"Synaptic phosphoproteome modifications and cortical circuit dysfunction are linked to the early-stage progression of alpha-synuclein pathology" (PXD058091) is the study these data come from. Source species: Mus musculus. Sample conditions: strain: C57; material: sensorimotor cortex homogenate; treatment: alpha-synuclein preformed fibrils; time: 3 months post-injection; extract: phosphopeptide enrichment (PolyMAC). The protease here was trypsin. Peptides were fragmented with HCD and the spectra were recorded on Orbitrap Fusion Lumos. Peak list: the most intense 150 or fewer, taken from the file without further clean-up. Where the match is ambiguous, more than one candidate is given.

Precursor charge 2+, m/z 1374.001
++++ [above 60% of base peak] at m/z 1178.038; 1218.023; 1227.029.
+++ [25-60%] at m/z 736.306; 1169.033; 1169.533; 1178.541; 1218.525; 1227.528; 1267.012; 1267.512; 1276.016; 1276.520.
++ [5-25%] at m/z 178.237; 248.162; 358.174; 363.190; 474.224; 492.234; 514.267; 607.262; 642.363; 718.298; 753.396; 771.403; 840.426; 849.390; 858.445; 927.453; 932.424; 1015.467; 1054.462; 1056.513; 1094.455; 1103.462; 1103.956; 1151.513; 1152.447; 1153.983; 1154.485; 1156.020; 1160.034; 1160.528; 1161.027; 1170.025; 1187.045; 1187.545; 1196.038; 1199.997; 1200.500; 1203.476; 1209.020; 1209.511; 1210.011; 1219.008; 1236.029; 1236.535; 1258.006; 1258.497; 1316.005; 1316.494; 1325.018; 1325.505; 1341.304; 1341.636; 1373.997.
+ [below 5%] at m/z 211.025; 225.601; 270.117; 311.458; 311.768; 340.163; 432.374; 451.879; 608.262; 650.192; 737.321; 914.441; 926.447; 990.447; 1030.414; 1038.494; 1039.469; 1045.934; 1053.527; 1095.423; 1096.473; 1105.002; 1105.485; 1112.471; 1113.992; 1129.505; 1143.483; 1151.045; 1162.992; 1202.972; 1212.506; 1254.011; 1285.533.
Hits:
  KNDGVKESS(+79.97)ES(+79.97)T(+79.97)NTT(+79.97)IEDEDTK (0.50)
  KNDGVKESS(+79.97)ES(+79.97)TNT(+79.97)T(+79.97)IEDEDTK (0.15)
  KNDGVKESS(+79.97)EST(+79.97)NT(+79.97)T(+79.97)IEDEDTK (0.10)
  KNDGVKES(+79.97)SES(+79.97)T(+79.97)NTT(+79.97)IEDEDTK (0.05)
Positional isomers that this scan does not fully resolve.
Organism: Mus musculus; Neutral mass: 2745.987 Da
Assignments for the leading candidate:
| m/z | ion |
|---|---|
| 248.162 | y2 |
| 340.163 | b3-H2O |
| 358.174 | b3 |
| 363.190 | y3 |
| 474.224 | y4-H2O |
| 492.234 | y4 |
| 514.267 | b5 |
| 607.262 | y5 |
| 608.262 | y5 iso1 |
| 642.363 | b6 |
| 718.298 | y6-H2O |
| 736.306 | y6 |
| 753.396 | b7-H2O |
| 771.403 | b7 |
| 840.426 | b8-H2O |
| 849.390 | y7 |
| 858.445 | b8 |
| 927.453 | b9-H3PO4 |
| 932.424 | y8-H3PO4 |
| 1030.414 | y8 |
| 1056.513 | b10-H3PO4 |
| 1325.018 | parent-H3PO4 2+ |
| 1373.997 | parent 2+ |